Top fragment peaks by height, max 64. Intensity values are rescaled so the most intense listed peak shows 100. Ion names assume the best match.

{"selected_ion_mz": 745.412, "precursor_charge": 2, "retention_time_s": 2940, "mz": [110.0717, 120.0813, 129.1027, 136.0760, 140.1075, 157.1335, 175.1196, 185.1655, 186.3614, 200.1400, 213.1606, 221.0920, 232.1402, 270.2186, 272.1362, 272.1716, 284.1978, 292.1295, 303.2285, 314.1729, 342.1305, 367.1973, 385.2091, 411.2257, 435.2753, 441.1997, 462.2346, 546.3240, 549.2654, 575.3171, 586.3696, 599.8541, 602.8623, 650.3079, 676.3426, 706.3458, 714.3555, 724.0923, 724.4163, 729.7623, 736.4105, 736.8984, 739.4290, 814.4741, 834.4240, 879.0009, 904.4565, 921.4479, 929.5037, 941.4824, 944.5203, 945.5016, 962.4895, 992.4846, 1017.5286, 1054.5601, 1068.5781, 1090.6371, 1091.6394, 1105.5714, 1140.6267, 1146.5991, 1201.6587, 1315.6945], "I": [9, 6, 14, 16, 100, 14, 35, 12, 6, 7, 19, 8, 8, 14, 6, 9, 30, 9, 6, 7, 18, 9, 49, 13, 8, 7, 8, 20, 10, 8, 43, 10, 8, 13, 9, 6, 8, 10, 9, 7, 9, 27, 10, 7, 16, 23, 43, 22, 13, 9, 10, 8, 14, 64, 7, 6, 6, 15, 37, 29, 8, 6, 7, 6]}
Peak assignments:
904.4565 b8
586.3696 y4
175.1196 y1
736.8984 precursor-NH3(2+)
136.0760 immonium Y
929.5037 y7
599.8541 y9(2+)
676.3426 b6
292.1295 b3
736.4105 precursor-H2O(2+)
221.0920 b2
814.4741 y6
1017.5286 b9
1201.6587 b10
272.1362 y2-NH3
1068.5781 y8-NH3
1315.6945 b11
Proposed peptide: YGAIRDIDLK(+56.03)NR (prob. 90%)
Mods: propionylation on K10
Formula: C65H108N20O20
Theoretical neutral mass: 1488.8049 Da
Backbone bonds with an ion: 8 of 11
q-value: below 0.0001
Protein match: Serine/arginine-rich splicing factor 1 (SRSF1, Q07955)
Taxon: Homo sapiens
Order taken from the database: Y1-G2, I4-R5, I7-D8

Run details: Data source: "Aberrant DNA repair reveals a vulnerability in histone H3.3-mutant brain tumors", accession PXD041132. The analysed material came from Homo sapiens. Sample conditions: strain: U2OS; material: cells (histone gel bands from total extract). The proteins had been digested by trypsin. Instrument: Q Exactive HF, HCD.